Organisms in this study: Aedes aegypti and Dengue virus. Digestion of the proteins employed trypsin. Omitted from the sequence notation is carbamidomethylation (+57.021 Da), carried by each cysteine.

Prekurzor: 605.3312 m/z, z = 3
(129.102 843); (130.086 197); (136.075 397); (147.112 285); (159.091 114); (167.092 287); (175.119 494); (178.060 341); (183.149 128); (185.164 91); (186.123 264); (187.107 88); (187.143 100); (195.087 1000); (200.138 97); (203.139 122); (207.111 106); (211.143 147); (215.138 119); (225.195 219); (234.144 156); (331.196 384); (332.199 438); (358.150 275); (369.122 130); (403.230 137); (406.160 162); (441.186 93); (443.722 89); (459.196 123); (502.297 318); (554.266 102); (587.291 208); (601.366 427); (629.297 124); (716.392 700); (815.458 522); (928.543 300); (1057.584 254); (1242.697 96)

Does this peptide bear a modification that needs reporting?
No.

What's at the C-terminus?
Arginine, written R.

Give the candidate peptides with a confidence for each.
GHYTIGKEIVDVVLDR
Match confidence: 99%

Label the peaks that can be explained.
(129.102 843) [none]; (130.086 197) [none]; (136.075 397) [Imm-Y]; (147.112 285) [none]; (159.091 114) [none]; (167.092 287) [a_2]; (175.119 494) [y_1]; (178.060 341) [none]; (183.149 128) [none]; (185.164 91) [none]; (186.123 264) [int(GK)]; (187.107 88) [none]; (187.143 100) [int(TI-CO)]; (195.087 1000) [b_2]; (200.138 97) [none]; (203.139 122) [none]; (207.111 106) [none]; (211.143 147) [none]; (215.138 119) [int(TI)]; (225.195 219) [none]; (234.144 156) [none]; (331.196 384) [none]; (332.199 438) [none]; (358.150 275) [b_3]; (369.122 130) [none]; (403.230 137) [y_3]; (406.160 162) [none]; (441.186 93) [b_4-H2O]; (443.722 89) [b_8++]; (459.196 123) [b_4]; (502.297 318) [y_4]; (554.266 102) [b_5-H2O]; (587.291 208) [none]; (601.366 427) [y_5]; (629.297 124) [b_6]; (716.392 700) [y_6]; (815.458 522) [y_7]; (928.543 300) [y_8]; (1057.584 254) [y_9]; (1242.697 96) [y_11]